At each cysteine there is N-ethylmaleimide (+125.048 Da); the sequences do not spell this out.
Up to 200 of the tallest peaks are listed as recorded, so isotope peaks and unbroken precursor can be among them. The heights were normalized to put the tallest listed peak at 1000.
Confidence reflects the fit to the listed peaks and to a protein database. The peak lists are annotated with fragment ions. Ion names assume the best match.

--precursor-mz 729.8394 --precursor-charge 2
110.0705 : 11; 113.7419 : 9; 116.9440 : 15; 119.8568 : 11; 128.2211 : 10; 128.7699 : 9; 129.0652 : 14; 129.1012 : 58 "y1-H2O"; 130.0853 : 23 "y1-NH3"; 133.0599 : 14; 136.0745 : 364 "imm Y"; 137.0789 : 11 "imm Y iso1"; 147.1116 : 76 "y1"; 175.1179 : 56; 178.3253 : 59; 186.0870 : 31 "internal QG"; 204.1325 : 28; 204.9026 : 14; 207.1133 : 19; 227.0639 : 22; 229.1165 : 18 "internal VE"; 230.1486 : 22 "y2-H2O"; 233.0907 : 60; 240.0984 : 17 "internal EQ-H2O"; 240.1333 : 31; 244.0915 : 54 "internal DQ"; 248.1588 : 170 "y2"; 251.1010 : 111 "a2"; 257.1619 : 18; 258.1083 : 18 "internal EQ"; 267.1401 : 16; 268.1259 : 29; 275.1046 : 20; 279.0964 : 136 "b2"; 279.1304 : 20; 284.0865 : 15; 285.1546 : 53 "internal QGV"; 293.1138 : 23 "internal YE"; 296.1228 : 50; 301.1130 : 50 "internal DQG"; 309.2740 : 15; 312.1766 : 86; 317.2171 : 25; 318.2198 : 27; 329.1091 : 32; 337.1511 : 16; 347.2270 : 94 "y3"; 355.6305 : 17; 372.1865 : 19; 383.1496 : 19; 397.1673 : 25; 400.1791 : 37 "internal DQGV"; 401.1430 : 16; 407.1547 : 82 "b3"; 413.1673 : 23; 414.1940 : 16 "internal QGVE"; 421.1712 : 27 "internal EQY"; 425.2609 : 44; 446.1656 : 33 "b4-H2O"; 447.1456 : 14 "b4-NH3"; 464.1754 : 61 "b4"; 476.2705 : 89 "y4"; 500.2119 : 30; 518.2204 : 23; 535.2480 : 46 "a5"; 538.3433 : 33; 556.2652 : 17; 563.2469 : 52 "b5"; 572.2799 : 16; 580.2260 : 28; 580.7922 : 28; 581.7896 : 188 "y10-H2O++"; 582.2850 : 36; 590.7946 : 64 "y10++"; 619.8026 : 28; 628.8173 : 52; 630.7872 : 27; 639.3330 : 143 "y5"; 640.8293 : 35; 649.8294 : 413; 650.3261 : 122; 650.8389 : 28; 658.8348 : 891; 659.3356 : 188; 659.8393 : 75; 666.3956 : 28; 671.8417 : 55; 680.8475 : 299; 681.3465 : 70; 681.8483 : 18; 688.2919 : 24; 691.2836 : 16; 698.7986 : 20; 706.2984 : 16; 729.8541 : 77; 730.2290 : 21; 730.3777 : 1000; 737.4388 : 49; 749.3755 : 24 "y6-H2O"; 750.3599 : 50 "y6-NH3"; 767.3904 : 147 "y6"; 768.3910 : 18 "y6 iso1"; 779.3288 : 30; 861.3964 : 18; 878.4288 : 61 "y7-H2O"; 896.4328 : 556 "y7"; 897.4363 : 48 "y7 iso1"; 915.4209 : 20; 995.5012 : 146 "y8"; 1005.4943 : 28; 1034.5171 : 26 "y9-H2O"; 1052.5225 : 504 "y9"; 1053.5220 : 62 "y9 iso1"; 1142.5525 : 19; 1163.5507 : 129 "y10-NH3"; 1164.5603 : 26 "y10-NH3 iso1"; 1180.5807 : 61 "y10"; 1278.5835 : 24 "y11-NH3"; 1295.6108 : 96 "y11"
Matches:
1. YDQGVEQYEVTK 0.99
Modified residues: none; Chemical formula: C64H95N15O24; Precursor mass error: -2.2 ppm; Explained intensity: 46%; Neutral mass: 1457.664 Da; Stretches of unproven order: none

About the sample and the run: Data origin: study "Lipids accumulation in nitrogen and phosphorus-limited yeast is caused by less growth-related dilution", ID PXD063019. The study covers Yarrowia lipolytica and Rhodotorula toruloides. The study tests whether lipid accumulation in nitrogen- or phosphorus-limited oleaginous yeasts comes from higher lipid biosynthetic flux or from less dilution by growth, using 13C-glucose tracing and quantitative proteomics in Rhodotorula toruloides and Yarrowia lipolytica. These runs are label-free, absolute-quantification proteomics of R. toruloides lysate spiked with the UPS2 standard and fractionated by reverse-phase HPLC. Experimental condition: strain: IFO0880; material: cells; method: label-free data-dependent acquisition, Orbitrap Fusion Lumos. The proteins were cleaved with trypsin. Fragment ions were generated by HCD.